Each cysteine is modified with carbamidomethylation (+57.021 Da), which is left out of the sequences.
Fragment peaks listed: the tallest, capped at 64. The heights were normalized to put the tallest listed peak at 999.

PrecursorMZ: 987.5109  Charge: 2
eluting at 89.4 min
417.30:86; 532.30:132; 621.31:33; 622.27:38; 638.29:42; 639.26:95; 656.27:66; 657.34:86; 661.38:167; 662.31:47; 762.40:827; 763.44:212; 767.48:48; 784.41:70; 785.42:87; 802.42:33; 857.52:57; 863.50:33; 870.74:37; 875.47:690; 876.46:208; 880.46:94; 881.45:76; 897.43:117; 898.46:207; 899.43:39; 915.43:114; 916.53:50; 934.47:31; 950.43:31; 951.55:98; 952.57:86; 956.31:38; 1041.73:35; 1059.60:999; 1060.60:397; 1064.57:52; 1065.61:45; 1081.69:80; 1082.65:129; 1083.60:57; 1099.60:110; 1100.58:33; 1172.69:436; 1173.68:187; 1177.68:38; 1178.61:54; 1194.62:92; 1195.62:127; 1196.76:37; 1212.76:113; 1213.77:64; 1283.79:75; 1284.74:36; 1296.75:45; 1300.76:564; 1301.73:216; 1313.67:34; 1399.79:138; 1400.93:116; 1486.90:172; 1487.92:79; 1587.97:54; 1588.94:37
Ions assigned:
417.30	y3
532.30	y4
656.27	b7-18
657.34	b7-17
661.38	y5
662.31	y5 13C
762.40	y6
763.44	y6 13C
784.41	b8-18
785.42	b8-17
802.42	b8
857.52	y7-18
875.47	y7
876.46	y7 13C
880.46	y16^2
897.43	b9-18
898.46	b9-17
899.43	b9-17 13C
915.43	b9
916.53	b9 13C
1041.73	y9-18
1059.60	y9
1060.60	y9 13C
1081.69	b11-18
1082.65	b11-17
1083.60	b11-17 13C
1099.60	b11
1100.58	b11 13C
1172.69	y10
1173.68	y10 13C
1194.62	b12-18
1195.62	b12-17
1196.76	b12-17 13C
1212.76	b12
1213.77	b12 13C
1283.79	y11-17
1284.74	y11-17 13C
1296.75	b13-17
1300.76	y11
1301.73	y11 13C
1313.67	b13
1399.79	y12
1400.93	y12 13C
1486.90	y13
1487.92	y13 13C
1587.97	y14
1588.94	y14 13C
Peptide: NTGNTSVQIALLTEDIER
Probability: 99%
Mods: none | Molecular formula: C82H140N24O32 | Theoretical neutral mass: 1973.0065 Da | Mass error: +0.4 ppm | From protein: Small ribosomal subunit protein uS15 (rpsO, P0C0K0) | Precursor neutral mass: 1973.007 Da | Residues whose order the peaks leave open: N1-T2, G3-N4, A10-L11, I16-R18

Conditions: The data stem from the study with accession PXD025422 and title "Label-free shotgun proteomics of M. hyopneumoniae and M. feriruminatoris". Organisms in this study: Mesomycoplasma hyopneumoniae 232 and Mycoplasma feriruminatoris. The sample: strain: 232; material: cells; medium: Hayflick medium without glucose with 0.5% sodium pyruvate; time: 48 h growth. The proteins were cleaved with trypsin. Measured on LTQ Orbitrap Velos (CID). Fragment tolerance: 0.5 m/z.